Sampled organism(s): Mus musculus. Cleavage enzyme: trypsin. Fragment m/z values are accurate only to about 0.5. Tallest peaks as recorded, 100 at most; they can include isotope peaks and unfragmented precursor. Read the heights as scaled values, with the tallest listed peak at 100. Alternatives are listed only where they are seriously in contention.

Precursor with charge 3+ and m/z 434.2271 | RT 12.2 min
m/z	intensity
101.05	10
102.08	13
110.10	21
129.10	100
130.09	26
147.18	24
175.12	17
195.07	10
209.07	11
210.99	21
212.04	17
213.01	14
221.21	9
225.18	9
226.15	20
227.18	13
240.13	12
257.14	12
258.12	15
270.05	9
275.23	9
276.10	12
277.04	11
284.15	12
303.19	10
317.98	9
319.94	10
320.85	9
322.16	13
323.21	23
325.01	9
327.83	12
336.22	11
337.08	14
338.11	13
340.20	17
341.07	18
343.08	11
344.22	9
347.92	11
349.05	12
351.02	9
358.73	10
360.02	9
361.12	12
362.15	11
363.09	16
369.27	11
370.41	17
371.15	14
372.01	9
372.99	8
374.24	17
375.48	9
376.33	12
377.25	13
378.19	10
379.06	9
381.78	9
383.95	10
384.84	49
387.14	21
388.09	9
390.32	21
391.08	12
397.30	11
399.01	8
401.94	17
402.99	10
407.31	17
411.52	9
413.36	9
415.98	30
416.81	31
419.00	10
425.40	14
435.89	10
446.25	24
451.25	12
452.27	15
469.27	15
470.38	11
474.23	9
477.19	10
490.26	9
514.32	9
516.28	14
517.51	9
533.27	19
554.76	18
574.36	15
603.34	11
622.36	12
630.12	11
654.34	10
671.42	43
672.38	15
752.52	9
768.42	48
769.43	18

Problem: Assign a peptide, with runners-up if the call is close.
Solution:
1) KGAM(ox)EPPKGNQK, probability 99%

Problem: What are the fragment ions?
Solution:
129.10  y1-H2O or b3++
147.18  y1
240.13  b3-NH3
257.14  b3 or y2-H2O
275.23  y2
336.22  y6++
384.84  y7++
446.25  y4
516.28  b5-NH3
533.27  b5
574.36  y5
671.42  y6
672.38  y6 13C
768.42  y7
769.43  y7 13C